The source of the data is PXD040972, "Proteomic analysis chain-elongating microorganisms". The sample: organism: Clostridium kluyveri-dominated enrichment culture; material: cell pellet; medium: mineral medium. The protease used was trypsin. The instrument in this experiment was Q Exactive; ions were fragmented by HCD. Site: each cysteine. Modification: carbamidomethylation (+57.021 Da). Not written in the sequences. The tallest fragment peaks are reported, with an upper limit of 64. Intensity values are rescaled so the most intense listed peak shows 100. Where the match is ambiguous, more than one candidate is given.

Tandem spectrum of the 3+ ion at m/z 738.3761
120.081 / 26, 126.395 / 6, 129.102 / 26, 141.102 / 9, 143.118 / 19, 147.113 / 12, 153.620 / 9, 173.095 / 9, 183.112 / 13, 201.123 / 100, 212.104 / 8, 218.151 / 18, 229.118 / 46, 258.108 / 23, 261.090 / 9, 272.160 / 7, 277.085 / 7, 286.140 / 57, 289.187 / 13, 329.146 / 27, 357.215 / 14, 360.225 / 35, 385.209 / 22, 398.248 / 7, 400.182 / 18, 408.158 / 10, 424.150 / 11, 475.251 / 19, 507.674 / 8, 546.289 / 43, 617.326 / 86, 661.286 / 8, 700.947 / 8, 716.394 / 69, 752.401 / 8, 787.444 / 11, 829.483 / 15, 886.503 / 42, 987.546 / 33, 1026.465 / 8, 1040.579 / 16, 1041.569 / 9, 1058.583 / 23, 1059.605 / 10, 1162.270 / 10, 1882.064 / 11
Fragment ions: 147.113 = y1 +K, 218.151 = y2 +A, 289.187 = y3 +A, 360.225 = y4 +A, 475.251 = y5 +D, 546.289 = y6 +A, 617.326 = y7 +A, 716.394 = y8 +V, 829.483 = y9 +I, 886.503 = y10 +G, 987.546 = y11 +T, 1058.583 = y12 +A, 229.118 = b2 +DL, 286.140 = b3 +G, 385.209 = b4 +V, 661.286 = b6 +M[Oxidation]E, 129.102 = y1-H2O, 272.160 = y3-NH3, 1040.579 = y12-H2O, 201.123 = a2, 357.215 = a4, 258.108 = internal-AAD, 277.085 = internal-M[Oxidation]E, 329.146 = internal-AADA, 120.081 = imm F
Leading candidate: DLGVM[Oxidation]EFFSIATGIVAADAAAK
Estimated confidence: very high, 99%
Modifications: oxidation on M5
Error: -0.9 ppm
Explained intensity: 79%
Backbone bonds with an ion: 16 of 21
Precursor neutral mass: 2212.106 Da